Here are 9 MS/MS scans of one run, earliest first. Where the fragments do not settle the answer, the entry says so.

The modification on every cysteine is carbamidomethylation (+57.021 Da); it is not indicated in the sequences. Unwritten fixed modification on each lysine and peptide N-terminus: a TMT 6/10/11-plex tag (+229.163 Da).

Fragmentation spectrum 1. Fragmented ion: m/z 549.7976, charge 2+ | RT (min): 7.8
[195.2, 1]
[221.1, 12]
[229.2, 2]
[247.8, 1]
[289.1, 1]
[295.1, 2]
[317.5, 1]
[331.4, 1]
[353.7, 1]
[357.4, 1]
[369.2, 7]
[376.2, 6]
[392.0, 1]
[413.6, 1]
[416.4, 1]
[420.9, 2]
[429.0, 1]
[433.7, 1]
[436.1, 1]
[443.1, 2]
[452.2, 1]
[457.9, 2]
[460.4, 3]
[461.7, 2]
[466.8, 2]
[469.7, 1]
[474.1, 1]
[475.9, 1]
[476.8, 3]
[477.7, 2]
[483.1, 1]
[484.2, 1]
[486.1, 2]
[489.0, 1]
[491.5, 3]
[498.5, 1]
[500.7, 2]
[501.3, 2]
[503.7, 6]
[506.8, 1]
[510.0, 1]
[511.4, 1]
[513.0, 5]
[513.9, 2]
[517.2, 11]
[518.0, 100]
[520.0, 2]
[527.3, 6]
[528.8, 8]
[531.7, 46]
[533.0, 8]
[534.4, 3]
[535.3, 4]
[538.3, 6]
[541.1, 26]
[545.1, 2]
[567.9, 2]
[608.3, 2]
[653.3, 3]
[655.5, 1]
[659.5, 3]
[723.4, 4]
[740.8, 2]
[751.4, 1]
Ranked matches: unknown
Precursor neutral mass: 1097.581 Da

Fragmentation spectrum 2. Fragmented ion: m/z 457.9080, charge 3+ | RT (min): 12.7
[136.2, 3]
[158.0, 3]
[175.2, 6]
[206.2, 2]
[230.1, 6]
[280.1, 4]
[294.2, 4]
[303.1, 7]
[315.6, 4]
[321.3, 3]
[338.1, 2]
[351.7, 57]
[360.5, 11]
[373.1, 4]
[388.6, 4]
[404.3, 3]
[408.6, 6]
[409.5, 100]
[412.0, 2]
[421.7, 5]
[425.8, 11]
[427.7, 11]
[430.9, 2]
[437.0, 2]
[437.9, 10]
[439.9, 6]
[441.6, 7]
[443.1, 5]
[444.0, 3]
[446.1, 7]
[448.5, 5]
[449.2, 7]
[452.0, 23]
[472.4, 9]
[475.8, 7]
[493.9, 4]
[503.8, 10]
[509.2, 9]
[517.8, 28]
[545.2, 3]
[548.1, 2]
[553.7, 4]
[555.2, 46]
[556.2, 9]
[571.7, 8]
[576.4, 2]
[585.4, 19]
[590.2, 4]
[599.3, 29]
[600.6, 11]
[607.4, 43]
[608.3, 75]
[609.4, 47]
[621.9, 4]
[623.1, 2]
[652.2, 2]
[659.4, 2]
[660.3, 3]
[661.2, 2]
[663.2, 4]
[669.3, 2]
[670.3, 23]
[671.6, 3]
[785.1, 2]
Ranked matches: unassigned
Precursor neutral mass: 1370.702 Da

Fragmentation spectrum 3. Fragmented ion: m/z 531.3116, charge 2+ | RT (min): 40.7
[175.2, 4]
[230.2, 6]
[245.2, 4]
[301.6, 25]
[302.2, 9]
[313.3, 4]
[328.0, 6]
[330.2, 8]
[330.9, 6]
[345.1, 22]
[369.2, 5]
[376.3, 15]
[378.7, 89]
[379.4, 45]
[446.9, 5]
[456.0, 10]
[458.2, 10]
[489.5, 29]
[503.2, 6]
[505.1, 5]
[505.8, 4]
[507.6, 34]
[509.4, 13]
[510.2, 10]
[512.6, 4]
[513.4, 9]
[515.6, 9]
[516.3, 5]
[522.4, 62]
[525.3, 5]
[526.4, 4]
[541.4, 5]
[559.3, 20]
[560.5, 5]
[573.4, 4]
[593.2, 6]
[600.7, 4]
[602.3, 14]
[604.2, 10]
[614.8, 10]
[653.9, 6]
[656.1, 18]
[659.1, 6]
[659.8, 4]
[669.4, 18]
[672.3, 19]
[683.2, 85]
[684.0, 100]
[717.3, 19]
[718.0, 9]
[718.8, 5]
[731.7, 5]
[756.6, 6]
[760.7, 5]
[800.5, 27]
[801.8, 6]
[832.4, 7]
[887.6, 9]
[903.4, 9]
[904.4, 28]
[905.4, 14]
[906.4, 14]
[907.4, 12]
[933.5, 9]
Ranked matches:
1. DLTLQSR	moderate, 80%
Precursor neutral mass: 1060.609 Da
Peaks accounted for: 175.2: y1, 345.1: b1, 458.2: b2, 503.2: y4, 522.4: precursor-H2O²⁺, 541.4: b3-H2O, 559.3: b3, 604.2: y5, 672.3: b4, 717.3: y6

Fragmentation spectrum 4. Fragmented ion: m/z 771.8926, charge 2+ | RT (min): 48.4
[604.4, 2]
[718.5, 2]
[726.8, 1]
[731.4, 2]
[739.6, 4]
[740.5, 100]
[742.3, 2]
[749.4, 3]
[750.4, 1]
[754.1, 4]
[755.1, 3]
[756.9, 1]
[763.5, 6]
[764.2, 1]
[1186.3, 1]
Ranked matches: no reliable match
Precursor neutral mass: 1541.771 Da

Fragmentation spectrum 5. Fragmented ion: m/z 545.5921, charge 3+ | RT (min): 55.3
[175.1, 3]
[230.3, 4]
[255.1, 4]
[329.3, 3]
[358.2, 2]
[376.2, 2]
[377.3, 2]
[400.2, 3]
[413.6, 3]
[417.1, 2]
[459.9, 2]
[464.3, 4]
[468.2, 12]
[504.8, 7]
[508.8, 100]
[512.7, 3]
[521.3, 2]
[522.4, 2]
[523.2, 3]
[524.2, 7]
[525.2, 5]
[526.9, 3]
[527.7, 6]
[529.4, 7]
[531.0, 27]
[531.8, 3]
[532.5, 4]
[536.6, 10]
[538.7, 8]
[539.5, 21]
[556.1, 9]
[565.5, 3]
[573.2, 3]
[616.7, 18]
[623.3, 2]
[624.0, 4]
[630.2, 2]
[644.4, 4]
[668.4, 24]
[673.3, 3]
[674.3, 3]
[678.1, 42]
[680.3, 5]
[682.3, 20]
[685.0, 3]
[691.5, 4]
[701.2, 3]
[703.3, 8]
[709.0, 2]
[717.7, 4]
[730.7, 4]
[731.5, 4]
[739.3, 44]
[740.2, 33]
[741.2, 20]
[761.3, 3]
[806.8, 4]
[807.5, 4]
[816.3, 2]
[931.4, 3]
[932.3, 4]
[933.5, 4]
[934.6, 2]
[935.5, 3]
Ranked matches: no reliable match
Precursor neutral mass: 1633.754 Da

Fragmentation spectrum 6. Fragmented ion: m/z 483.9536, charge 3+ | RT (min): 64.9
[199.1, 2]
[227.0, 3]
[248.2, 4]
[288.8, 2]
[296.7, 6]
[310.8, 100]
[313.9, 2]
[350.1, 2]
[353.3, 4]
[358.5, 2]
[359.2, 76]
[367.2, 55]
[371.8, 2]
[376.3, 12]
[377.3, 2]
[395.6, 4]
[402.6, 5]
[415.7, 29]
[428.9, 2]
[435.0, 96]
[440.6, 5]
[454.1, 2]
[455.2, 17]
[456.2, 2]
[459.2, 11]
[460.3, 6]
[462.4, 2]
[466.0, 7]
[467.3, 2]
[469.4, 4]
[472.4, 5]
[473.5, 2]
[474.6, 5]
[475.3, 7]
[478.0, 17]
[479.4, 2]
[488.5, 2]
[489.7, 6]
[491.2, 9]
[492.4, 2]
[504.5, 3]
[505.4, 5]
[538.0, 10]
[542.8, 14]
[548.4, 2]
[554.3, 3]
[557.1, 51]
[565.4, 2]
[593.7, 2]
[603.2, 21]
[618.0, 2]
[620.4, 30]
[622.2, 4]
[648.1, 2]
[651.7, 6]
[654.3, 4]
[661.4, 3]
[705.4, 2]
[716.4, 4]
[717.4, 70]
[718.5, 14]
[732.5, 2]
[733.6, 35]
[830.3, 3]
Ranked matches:
1. GPVHLPEDK	low, 55%
Precursor neutral mass: 1448.839 Da
Peaks accounted for: 310.8: b4²⁺, 359.2: y4²⁺, 367.2: b5²⁺, 376.3: y1, 377.3: y1 13C, 415.7: y5²⁺ or b6²⁺, 455.2: a3, 478.0: precursor-H2O³⁺, 491.2: y2, 492.4: y2 13C, 538.0: b8²⁺, 620.4: y3 or b4, 717.4: y4, 718.5: y4 13C

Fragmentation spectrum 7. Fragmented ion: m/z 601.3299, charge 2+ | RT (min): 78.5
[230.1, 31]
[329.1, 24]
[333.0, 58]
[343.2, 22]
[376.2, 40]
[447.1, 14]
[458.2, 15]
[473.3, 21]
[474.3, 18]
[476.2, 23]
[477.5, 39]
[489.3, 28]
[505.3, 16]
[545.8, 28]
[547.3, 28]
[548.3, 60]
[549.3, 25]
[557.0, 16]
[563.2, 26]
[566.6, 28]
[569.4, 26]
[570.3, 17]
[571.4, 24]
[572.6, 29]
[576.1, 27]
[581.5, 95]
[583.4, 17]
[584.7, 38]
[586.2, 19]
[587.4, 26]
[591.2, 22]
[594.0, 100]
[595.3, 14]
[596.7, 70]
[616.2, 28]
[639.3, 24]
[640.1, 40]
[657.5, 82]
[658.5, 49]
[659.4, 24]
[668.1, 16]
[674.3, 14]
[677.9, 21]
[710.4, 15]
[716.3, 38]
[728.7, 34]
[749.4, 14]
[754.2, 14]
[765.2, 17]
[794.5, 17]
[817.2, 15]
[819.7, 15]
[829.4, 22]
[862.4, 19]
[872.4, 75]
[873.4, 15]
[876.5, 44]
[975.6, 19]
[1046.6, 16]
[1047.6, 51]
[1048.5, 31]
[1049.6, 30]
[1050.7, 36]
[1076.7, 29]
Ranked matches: not identified
Precursor neutral mass: 1200.645 Da

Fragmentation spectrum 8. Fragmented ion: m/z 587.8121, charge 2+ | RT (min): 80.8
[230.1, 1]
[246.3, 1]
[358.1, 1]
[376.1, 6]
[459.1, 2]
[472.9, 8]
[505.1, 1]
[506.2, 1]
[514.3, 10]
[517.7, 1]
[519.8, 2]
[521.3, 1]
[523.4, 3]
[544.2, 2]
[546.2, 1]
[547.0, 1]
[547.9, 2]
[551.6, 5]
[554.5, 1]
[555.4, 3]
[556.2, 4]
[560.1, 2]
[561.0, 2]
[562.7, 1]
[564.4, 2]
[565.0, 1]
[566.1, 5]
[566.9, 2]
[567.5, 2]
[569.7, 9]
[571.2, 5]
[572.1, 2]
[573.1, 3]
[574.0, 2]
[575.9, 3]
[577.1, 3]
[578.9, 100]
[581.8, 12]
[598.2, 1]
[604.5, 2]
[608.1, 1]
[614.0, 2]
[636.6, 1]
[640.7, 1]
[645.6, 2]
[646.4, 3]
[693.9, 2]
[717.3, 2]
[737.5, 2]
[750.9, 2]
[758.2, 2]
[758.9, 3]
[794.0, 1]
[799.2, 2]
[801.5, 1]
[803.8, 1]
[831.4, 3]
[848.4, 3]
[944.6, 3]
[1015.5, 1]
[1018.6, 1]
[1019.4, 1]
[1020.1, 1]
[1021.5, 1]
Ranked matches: no peptide assigned
Precursor neutral mass: 1173.610 Da

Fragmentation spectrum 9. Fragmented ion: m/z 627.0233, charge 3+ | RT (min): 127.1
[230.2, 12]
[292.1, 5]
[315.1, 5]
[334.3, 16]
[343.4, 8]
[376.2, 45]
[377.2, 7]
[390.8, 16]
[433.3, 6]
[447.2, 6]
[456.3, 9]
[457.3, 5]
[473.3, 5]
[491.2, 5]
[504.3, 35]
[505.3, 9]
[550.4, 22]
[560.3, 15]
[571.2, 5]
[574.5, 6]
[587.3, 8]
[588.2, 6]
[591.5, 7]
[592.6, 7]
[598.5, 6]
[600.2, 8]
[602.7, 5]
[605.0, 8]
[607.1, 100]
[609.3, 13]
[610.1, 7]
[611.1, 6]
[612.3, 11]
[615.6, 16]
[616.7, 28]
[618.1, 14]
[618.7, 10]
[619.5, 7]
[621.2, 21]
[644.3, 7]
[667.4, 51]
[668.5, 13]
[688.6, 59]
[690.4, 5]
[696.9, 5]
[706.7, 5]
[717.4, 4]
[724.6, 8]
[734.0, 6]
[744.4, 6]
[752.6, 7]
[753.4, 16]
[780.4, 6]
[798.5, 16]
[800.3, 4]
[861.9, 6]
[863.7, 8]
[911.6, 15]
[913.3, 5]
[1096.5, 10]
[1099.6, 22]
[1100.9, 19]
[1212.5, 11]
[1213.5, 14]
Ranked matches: unidentified
Precursor neutral mass: 1878.048 Da

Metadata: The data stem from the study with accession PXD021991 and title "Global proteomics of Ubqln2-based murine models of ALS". Species in the dataset: Homo sapiens and Mus musculus. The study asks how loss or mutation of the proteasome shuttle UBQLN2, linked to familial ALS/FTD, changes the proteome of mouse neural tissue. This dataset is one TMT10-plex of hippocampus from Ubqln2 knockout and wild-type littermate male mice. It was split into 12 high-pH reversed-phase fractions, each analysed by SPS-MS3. Urea lysis, reduction/alkylation, methanol-chloroform precipitation, LysC/trypsin digestion, TMT10-plex labelling, basic-pH reversed-phase fractionation (12 fractions), nanoLC C18 with SPS-MS3 on an Orbitrap Fusion. The sample: material: hippocampus; tmt channels: Ubqln2 knockout and wild type littermates mixed; method: TMT10-plex SPS-MS3, Orbitrap Fusion; fraction: 3. Enzyme used for proteolysis: trypsin. Fragmentation = CID. Expect fragment mass errors of up to 0.5 m/z.